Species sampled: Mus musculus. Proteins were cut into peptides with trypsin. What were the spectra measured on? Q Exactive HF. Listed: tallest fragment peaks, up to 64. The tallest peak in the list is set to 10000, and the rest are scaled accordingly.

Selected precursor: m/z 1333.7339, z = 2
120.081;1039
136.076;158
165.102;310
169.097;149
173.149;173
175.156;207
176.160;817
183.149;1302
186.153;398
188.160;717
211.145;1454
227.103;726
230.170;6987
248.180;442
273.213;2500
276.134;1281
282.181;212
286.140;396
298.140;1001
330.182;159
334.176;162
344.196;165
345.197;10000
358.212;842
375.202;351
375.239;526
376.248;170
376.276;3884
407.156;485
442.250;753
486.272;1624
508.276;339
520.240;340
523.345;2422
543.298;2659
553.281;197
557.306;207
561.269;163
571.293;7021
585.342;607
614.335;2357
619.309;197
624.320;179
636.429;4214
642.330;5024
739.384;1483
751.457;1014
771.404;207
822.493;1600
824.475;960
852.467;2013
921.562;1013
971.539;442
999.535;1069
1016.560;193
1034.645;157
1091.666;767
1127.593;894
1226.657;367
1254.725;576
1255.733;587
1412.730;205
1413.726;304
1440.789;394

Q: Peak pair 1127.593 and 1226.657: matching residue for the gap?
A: Spacing 99.064 -> valine (V), residue mass 99.068.

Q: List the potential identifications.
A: [+229.1629]-DPEAPIFQVADYGIVADLFK[+229.1629]
P(correct): 99%

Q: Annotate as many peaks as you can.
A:
y1: 376.276
y2: 523.345
y3: 636.429
y4: 751.457
y5: 822.493
y6: 921.562
y7: 1034.645
y8: 1091.666
y9: 1254.725
y11: 1440.789
b1: 345.197
b2: 442.250
b3: 571.293
b4: 642.330
b5: 739.384
b6: 852.467
b7: 999.535
b8: 1127.593
b9: 1226.657
b11: 1412.730
b3-H2O: 553.281
b4-H2O: 624.320
a3: 543.298
a4: 614.335
a6: 824.475
a7: 971.539
internal-AP: 169.097
internal-PI-CO: 183.149
internal-PI: 211.145
internal-PE: 227.103
internal-FQ: 276.134
internal-API: 282.181
internal-VAD: 286.140
internal-PEA: 298.140
internal-YGI: 334.176
internal-PIF: 358.212
internal-FQV: 375.202
internal-ADYG: 407.156
internal-PIFQ: 486.272
internal-PEAPI: 508.276
internal-PIFQV: 585.342
Imm-F: 120.081
Imm-Y: 136.076
intact tag: 230.170
y9 isotope: 1255.733
b11 isotope: 1413.726

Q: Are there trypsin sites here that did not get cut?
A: No.

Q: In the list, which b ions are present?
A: b1, b2, b3, b4, b5, b6, b7, b8, b9 and b11.

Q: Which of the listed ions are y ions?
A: y1, y2, y3, y4, y5, y6, y7, y8, y9 and y11.

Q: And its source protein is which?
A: Electron transfer flavoprotein subunit alpha, mitochondrial (Etfa, Q99LC5), residues 302 to 321.